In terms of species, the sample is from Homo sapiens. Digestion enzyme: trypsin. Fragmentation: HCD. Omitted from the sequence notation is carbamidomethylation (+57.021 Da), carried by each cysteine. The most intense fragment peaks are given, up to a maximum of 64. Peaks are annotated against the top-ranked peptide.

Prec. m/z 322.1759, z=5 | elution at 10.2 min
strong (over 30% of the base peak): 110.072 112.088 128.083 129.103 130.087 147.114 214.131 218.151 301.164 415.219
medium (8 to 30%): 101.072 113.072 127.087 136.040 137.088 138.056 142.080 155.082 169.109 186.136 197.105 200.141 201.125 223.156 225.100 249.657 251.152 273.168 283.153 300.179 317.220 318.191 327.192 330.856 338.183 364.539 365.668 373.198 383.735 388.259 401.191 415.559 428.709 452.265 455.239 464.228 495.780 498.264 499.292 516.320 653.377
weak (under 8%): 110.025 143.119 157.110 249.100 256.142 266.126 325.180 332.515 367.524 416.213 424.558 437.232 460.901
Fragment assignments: {"y1 +K": 147.114, "y2 +A": 218.151, "y3 +V": 317.220, "y4 +A": 388.259, "y5 +Q": 516.320, "y6 +H": 653.377, "y6(2+)": 327.192, "y7(2+) +L": 383.735, "y8(2+) +H": 452.265, "y9(2+) +S": 495.780, "y9(3+)": 330.856, "y10(3+) +T": 364.539, "b2 +RG": 214.131, "b3 +S": 301.164, "y1-H2O": 129.103, "y1-NH3": 130.087, "y2-H2O": 200.141, "y2-NH3": 201.125, "y5-NH3": 499.292, "b2-NH3": 197.105, "b3-H2O": 283.153, "b3-H2O(2+)": 142.080, "a2": 186.136, "a3": 273.168, "int(HL-CO)": 223.156, "int(SH)": 225.100, "int(HL)": 251.152, "int(HQ)": 266.126, "int(SHL)": 338.183, "imm(Q)": 101.072, "imm(H)": 110.072, "imm(R-NH3)": 112.088}
Best hit: RGSNTTSHLHQAVAK (99%)
Monoisotopic mass: 1605.8336 Da
Backbone bonds with an ion: 12 of 14
Protein match: Cytochrome b-c1 complex subunit 2, mitochondrial (UQCRC2, P22695)
Location: 301-315
Organism: Homo sapiens
Neutral mass: 1605.843 Da
Order not fixed by the main ion series: R1-G2, N4-T5